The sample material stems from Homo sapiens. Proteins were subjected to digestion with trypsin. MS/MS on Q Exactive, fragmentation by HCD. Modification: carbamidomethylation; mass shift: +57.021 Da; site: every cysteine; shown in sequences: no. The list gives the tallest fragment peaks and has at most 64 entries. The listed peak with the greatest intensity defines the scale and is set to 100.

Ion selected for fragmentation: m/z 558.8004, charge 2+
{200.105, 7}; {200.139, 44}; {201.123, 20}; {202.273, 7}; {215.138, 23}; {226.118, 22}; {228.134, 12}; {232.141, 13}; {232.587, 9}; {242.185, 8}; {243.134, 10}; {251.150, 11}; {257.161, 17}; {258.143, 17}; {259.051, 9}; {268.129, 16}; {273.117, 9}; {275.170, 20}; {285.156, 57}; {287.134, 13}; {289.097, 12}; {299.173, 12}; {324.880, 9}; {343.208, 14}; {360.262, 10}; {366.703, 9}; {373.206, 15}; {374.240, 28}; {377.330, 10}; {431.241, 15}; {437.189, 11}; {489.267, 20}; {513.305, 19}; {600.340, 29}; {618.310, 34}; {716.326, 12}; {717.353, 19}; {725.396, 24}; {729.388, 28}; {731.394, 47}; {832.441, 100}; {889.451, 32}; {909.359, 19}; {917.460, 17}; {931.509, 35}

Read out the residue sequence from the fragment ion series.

Converting the precursor at m/z 558.8004 (2+) to neutral mass gives 1115.586 Da.

Beginning at water plus a proton (19.018), read the y ions from the C-terminus:
y2 275.170: +256.152 = a gap (could be K + Q, in either order)
y3 374.240: +99.070 = V
y4 489.267: +115.027 = D
y5 618.310: +129.043 = E
y6 731.394: +113.084 = L/I
y7 832.441: +101.047 = T
y8 931.509: +99.068 = V
Subtract the last y ion from the whole peptide (MH+): 185.08 = a gap (could be A + N, or G + Q, in either order)

The steps fix {185.08}VTLEDV{256.152}, where a mass stands for residues that they leave open. Any L could be I.

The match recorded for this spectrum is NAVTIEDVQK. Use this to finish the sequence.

The gap of 185.08 is NA, calculated 185.080.
The gap of 256.152 is QK, calculated 256.154.
The peptide's calculated mass is 1115.582 Da.

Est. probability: 0.99
Peak labels:
| m/z | ion |
|---|---|
| 200.14 | internal VQ-CO |
| 201.12 | internal VT |
| 215.14 | internal TI |
| 228.13 | internal VQ |
| 243.13 | internal IE |
| 257.16 | a3 |
| 258.14 | y2-NH3 |
| 268.13 | b3-NH3 |
| 275.17 | y2 |
| 285.16 | b3 |
| 374.24 | y3 |
| 489.27 | y4 |
| 618.31 | y5 |
| 731.39 | y6 |
| 832.44 | y7 |
| 931.51 | y8 |